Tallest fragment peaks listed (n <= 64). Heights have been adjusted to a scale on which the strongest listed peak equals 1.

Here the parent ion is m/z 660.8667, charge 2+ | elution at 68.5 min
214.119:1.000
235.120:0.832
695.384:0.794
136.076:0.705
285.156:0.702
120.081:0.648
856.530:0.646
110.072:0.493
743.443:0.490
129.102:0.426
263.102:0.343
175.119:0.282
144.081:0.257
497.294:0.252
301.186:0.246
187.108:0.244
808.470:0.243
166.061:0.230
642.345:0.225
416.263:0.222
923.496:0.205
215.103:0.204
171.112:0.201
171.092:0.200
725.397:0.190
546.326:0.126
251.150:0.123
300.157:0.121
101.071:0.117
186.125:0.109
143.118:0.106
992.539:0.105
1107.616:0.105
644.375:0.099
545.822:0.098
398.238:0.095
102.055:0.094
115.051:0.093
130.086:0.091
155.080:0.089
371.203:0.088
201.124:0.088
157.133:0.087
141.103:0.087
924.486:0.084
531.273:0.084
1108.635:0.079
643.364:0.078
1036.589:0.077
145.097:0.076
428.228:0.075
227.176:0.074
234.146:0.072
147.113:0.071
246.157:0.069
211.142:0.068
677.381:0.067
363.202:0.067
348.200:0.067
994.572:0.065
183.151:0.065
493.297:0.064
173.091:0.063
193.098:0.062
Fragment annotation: 147.113: y1 +K, 234.146: y2 +S, 371.203: y3 +H, 428.228: y4 +G, 695.384: y7 +PGL, 348.200: y7++, 808.470: y8 +L, 923.496: y9 +D, 1036.589: y10 +I, 1107.616: y11 +A, 115.051: b1 +[Carbamyl]-A, 214.119: b2 +V, 285.156: b3 +A, 398.238: b4 +I, 129.102: y1-H2O, 130.086: y1-NH3, 677.381: y7-H2O, 186.125: a2, 300.157: internal-AID, 110.072: immonium H
ID: [Carbamyl]-AVAIDLPGLGHSK (prob. 0.99)
Modified residues: carbamylation on the N-terminus | Monoisotopic mass: 1319.7197 Da | Matched intensity: 37% | Bond coverage: 10 of 12 | Taxon: Homo sapiens | Measured neutral mass: 1319.719 Da | Order not shown by the fragments: P7-L9

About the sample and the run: Sampled organism(s): Homo sapiens. The sample: material: liver tissue; method: LC-MS/MS, Q Exactive HF. The proteins had been digested by trypsin. Fragmentation type: HCD.